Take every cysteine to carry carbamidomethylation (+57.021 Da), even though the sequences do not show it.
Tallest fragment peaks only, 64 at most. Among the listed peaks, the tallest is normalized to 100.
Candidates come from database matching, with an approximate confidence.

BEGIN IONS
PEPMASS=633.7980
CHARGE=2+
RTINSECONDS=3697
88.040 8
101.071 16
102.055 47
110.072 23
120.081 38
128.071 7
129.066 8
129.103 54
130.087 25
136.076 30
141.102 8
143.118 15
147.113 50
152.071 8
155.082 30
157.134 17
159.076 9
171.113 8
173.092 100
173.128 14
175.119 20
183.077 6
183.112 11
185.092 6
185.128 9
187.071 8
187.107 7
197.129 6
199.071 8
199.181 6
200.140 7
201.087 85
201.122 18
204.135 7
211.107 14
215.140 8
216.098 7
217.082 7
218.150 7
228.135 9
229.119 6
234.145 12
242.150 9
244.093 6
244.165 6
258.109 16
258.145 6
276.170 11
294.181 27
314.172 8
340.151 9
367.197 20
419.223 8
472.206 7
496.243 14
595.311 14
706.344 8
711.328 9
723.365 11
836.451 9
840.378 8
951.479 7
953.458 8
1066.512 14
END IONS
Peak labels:
- 147.113: y1+
- 367.197: y3+
- 496.243: y4+
- 595.311: y5+
- 723.365: y6+
- 836.451: y7+
- 951.479: y8+
- 1066.512: y9+
- 201.087: b2+
- 129.103: y1-H2O+
- 130.087: y1-NH3+
- 706.344: y6-NH3+
- 183.077: b2-H2O+
- 173.092: a2+
- 472.206: internal-DDLQ
- 88.040: immonium D
- 101.071: immonium Q
- 102.055: immonium E
- 136.076: immonium Y
Potential peptides:
  AEDDLQVEGYK (confidence 0.99)
Calculated monoisotopic mass: 1265.5776 Da; Share of listed intensity explained: 51%; Protein's organism: Caenorhabditis elegans; Order not fixed by the main ion series: A1-E2, G9-Y10

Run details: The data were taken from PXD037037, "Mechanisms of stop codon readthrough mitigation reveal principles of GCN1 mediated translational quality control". Organisms in this study: Caenorhabditis elegans and Homo sapiens. Proteins were subjected to digestion with trypsin. Fragmentation was carried out by HCD, with Q Exactive HF as the instrument.